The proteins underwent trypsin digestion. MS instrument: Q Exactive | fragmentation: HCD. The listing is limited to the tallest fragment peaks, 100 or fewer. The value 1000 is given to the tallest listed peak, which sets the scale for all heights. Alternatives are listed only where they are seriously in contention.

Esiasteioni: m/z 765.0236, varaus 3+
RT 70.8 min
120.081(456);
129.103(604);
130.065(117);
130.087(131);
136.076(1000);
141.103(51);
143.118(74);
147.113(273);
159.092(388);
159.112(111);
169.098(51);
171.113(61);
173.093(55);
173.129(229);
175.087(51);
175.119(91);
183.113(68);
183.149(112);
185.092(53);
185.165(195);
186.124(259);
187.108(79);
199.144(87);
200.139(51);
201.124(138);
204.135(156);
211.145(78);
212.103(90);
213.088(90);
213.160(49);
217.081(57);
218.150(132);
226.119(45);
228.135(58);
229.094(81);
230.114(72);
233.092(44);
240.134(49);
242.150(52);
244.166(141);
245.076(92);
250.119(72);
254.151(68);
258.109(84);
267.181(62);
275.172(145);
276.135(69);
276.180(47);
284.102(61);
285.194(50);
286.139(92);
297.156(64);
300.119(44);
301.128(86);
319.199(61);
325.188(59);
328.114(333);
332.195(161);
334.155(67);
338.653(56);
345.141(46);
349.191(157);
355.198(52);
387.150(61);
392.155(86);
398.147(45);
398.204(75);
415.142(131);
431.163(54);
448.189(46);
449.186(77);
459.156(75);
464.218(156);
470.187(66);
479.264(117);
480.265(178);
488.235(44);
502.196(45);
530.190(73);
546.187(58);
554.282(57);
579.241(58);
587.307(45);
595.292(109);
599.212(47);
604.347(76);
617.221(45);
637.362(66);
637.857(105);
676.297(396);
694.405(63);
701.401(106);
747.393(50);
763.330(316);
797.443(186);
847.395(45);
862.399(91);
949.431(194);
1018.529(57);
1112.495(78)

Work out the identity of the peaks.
[(136.076, "Imm-Y"), (129.103, "y1-H2O+"), (120.081, "Imm-F"), (676.297, "y6+"), (159.092, "Imm-W"), (328.114, "internal PDD"), (763.330, "y7+"), (147.113, "y1+"), (186.124, "b2+"), (949.431, "y9+"), (349.191, "y3+"), (464.218, "y4+"), (201.124, "y2-NH3+"), (218.150, "y2+"), (130.087, "y1-NH3+"), (862.399, "y8+"), (392.155, "internal NNY"), (1112.495, "y10+"), (604.347, "b6+"), (459.156, "internal PDDM"), (530.190, "internal PDDMA"), (267.181, "b3-H2O+"), (579.241, "y5+"), (338.653, "y6++"), (169.098, "b2-NH3+"), (200.139, "y2-H2O+"), (285.194, "b3+"), (300.119, "internal SPD")]

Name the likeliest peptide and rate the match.
1) GKVTAFWNNYYSVSPDDMAK: 0.99

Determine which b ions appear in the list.
b2, b3 and b6.

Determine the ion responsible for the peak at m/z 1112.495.
m/z 1112.495, ion y10+, the last 10 residues (YSVSPDDMAK), charge 1+.